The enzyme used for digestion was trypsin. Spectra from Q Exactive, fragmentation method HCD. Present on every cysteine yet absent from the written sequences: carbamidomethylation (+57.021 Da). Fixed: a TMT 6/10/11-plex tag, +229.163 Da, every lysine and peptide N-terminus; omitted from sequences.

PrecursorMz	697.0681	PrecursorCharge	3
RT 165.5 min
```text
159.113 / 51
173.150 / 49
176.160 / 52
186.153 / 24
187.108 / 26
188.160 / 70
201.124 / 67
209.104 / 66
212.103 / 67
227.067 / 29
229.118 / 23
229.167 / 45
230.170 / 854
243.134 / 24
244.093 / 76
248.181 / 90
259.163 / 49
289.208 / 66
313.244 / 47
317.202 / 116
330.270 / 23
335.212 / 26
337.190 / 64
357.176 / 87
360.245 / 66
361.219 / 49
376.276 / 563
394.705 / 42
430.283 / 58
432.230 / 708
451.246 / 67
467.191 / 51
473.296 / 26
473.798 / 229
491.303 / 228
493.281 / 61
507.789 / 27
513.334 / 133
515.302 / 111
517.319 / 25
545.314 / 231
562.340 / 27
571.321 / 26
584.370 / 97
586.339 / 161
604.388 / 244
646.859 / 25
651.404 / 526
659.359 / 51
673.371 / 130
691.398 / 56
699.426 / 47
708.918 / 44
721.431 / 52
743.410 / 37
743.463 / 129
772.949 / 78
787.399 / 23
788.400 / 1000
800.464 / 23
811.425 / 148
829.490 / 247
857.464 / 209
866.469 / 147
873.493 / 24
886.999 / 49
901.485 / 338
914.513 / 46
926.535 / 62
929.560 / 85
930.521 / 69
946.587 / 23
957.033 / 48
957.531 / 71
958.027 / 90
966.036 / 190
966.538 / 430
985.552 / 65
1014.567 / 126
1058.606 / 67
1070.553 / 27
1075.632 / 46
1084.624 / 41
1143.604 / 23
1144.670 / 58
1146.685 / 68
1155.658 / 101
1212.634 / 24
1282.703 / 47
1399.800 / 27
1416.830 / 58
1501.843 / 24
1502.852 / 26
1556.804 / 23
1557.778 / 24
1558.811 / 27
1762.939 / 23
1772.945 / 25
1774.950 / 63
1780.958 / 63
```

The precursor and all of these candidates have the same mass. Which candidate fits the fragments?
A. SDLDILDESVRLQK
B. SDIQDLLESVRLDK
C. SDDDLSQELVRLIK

Choice B (SDIQDLLESVRLDK).

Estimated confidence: near certain, 99%
Fragment annotation:
  788.400 b5
  230.170 cleaved tag
  432.230 b2
  376.276 y1
  651.404 y9++
  901.485 b6
  829.490 y12++
  604.388 y3
  545.314 b3
  473.798 y6++
  491.303 y2
  857.464 b13++
  673.371 b4
  743.463 y4-NH3
  1014.567 b7
  317.202 b1
  357.176 int(DIQ)
  929.560 y6-NH3
  772.949 y11++
  244.093 int(QD)
  201.124 int(DI-CO)
  1058.606 y7-NH3
  289.208 a1
  1416.830 y10
  430.283 y5++
  691.398 p-NH3+++
  159.113 int(SV-CO)
  886.999 y13++
  1075.632 y7
  708.918 y10++
  743.410 b11++
  1399.800 y10-NH3
  187.108 int(SV)
  473.296 y2-H2O
  517.319 a3
  1212.634 b9-H2O
  243.134 int(LE)
  873.493 a6
  229.118 int(DI)
  946.587 y6
  1143.604 b8